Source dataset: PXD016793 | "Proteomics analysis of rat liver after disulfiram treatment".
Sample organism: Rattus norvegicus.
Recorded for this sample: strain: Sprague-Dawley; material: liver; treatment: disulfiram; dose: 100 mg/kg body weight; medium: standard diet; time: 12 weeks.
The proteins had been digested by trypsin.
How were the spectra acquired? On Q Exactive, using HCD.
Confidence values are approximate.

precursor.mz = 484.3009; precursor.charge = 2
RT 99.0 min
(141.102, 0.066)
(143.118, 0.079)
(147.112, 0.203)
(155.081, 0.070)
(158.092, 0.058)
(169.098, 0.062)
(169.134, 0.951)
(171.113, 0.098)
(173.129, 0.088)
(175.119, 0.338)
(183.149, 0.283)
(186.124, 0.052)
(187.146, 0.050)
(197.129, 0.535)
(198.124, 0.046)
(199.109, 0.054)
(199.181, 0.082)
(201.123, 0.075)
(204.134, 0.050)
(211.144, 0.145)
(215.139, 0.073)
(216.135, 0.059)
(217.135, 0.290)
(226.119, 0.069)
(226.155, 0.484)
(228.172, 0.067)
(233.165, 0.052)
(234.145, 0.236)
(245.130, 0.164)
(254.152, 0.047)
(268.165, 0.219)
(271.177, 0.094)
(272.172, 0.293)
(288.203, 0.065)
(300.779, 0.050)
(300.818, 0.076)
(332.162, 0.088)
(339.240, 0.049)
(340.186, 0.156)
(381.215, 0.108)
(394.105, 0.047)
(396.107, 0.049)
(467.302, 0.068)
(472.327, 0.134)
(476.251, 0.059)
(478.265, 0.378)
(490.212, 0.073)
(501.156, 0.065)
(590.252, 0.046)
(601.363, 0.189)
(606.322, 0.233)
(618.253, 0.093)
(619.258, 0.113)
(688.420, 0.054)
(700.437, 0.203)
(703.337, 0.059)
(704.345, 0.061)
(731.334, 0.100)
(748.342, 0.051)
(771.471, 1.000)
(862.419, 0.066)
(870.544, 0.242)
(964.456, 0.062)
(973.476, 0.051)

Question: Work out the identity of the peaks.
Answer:
- y1, 175.12
- y2, 288.20
- y4, 472.33
- y5, 601.36
- y6, 700.44
- y7, 771.47
- y8, 870.54
- b2, 197.13
- b3, 268.17
- y1-NH3, 158.09
- y2-NH3, 271.18
- b5-H2O, 478.27
- a2, 169.13
- internal-VA-CO, 143.12
- internal-VA, 171.11

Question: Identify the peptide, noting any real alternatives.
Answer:
1. PVAVEALLR (almost certain)